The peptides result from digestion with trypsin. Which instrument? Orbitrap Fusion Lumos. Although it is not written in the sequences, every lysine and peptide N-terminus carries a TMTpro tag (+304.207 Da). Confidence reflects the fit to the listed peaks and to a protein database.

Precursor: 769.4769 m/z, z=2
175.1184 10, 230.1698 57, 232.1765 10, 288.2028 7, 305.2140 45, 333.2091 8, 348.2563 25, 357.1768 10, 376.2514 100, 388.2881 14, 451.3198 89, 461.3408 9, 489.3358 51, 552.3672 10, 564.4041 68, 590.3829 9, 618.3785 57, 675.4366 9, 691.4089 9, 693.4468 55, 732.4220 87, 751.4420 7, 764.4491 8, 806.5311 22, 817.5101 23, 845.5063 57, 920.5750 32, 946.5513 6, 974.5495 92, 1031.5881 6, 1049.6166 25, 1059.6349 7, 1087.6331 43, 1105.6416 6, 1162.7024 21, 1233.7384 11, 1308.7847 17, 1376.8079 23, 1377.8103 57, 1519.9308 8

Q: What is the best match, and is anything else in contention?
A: ALENIELK (almost certain, 99%)

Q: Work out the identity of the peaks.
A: 451.3198: y1, 564.4041: y2, 693.4468: y3, 806.5311: y4, 920.5750: y5, 1049.6166: y6, 1162.7024: y7, 376.2514: b1, 489.3358: b2, 618.3785: b3, 732.4220: b4, 845.5063: b5, 974.5495: b6, 1087.6331: b7, 675.4366: y3-H2O, 348.2563: a1, 461.3408: a2, 590.3829: a3, 817.5101: a5, 946.5513: a6, 1059.6349: a7, 357.1768: internal LEN, 305.2140: whole tag

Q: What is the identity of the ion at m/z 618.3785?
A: Ion: b3. m/z: 618.3785. Corresponds to the first 3 residues (ALE), charge 1+.